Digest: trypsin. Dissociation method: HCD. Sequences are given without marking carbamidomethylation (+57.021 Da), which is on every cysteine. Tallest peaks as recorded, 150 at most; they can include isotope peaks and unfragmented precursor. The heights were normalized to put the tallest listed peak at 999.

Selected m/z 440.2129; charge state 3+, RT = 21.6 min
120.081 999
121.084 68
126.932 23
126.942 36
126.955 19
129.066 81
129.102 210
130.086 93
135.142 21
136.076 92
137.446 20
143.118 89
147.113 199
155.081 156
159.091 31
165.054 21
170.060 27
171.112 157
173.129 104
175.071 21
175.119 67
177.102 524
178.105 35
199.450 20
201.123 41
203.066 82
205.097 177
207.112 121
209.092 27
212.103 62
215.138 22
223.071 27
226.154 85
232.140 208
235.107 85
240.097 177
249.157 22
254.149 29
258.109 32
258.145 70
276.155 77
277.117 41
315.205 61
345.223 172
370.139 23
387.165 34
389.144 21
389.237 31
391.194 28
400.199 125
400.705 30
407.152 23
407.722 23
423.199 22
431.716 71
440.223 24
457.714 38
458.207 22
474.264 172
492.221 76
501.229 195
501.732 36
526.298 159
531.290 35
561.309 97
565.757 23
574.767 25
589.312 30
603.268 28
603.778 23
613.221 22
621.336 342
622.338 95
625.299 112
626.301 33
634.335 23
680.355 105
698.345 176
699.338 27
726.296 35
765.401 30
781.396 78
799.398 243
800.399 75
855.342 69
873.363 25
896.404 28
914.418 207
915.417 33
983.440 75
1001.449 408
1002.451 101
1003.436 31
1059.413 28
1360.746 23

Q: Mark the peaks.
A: 147.11 y(1) +K | 276.16 y(2) +E | 389.24 y(3) +L | 526.30 y(4) +H | 698.35 y(6) +GD | 799.40 y(7) +T | 400.20 y(7)^2+ | 914.42 y(8) +D | 457.71 y(8)^2+ | 1001.45 y(9) +S | 501.23 y(9)^2+ | 574.77 y(10)^2+ +F | 603.27 y(11)^2+ +G | 171.11 b(2) +LG | 129.10 y(1)-H2O | 130.09 y(1)-NH3 | 258.15 y(2)-H2O | 391.19 y(7)-H2O^2+ | 896.40 y(8)-H2O | 983.44 y(9)-H2O | 492.22 y(9)-H2O^2+ | 565.76 y(10)-H2O^2+ | 143.12 a(2) | 175.07 internal SD-CO | 177.10 internal GF-CO | 203.07 internal SD | 205.10 internal GF | 207.11 internal FS-CO | 235.11 internal FS | 407.15 internal GFSD | 423.20 internal GDHL | 120.08 immonium F | 121.08 immonium F 13C | 178.11 internal GF-CO 13C | 501.73 y(9)^2+ 13C | 800.40 y(7) 13C | 915.42 y(8) 13C | 1002.45 y(9) 13C

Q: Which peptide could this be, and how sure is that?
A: LGFSDTGDHLEK - high